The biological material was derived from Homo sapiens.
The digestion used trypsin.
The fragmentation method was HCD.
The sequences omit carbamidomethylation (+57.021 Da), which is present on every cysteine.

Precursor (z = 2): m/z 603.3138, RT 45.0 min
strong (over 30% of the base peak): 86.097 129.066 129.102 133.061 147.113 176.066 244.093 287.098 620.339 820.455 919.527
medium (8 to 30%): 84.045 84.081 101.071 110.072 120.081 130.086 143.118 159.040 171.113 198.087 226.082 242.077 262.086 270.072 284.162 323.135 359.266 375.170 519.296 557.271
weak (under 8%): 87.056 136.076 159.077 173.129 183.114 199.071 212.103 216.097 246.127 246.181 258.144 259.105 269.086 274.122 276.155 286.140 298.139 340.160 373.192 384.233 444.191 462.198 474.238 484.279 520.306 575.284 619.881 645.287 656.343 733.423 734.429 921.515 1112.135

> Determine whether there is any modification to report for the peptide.
Yes. The peptide carries the following: carbamylation on the N-terminus and deamidation on N1.

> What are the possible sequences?
(+43.01)-N(+0.98)QVSLTCLVK
Estimated confidence: 95%
Other candidates: none

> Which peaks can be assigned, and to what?
84.045 imm Q-NH3
84.081 imm K-NH3
86.097 imm L/I
101.071 imm Q
129.102 y1-H2O
130.086 y1-NH3
147.113 y1
159.040 b1
246.181 y2
259.105 a2
269.086 b2-H2O
270.072 b2-NH3
287.098 b2
359.266 y3
373.192 internal CLV
375.170 internal LTC
462.198 internal SLTC
474.238 internal TCLV
519.296 y4
620.339 y5
733.423 y6
820.455 y7
919.527 y8

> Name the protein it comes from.
Immunoglobulin gamma-1 heavy chain (P0DOX5), residues 363 to 372 (not unique: other genes encoding it, 4).

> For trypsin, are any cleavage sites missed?
No, none.

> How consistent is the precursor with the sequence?
Since the calculated m/z is 603.3134, the error works out to +0.7 ppm.

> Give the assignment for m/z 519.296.
The ion y4 gives the peak at m/z 519.296; it corresponds to the last 4 residues (CLVK), charge 1+.